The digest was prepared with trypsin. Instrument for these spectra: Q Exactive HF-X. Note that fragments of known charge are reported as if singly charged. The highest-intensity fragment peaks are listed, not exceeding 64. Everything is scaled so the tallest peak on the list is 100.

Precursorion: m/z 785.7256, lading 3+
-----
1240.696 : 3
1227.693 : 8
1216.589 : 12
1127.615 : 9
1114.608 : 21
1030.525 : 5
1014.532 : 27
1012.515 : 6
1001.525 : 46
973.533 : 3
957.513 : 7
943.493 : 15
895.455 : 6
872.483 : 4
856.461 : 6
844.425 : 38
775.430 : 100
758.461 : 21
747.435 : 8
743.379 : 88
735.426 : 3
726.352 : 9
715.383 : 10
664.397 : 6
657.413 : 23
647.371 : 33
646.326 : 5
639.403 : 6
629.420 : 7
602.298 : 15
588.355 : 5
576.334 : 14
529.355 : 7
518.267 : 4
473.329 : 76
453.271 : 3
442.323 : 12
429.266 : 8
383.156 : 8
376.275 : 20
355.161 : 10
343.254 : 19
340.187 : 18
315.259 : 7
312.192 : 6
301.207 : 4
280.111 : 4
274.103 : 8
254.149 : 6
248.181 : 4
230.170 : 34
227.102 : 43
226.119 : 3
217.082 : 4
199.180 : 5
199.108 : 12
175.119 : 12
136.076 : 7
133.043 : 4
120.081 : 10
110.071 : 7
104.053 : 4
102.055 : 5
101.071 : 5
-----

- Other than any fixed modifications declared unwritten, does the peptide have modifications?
  Yes, a TMT 6/10/11-plex tag on the N-terminus, carbamidomethylation on C13 and a TMT 6/10/11-plex tag on K17.

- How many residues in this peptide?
  Length: 17 residues.

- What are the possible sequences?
  [TMT6plex]-AGEDLEVSEGLMC[Carbamidomethyl]FDPK[TMT6plex]
P(correct): 0.99

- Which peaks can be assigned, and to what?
  376.275 [y1], 473.329 [y2], 588.355 [y3], 735.426 [y4], 895.455 [y5], 301.207 [b1], 602.298 [b4], 715.383 [b5], 844.425 [b6], 943.493 [b7], 1030.525 [b8], 1216.589 [b10], 1012.515 [b8-H2O], 274.103 [int. SEG], 102.055 [immonium E], 104.053 [immonium M], 120.081 [immonium F], 133.043 [immonium C(cam)], 230.170 [tag ion]

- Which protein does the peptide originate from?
  Activating signal cointegrator 1 complex subunit 3 (ASCC3, Q8N3C0), residues 354 to 370.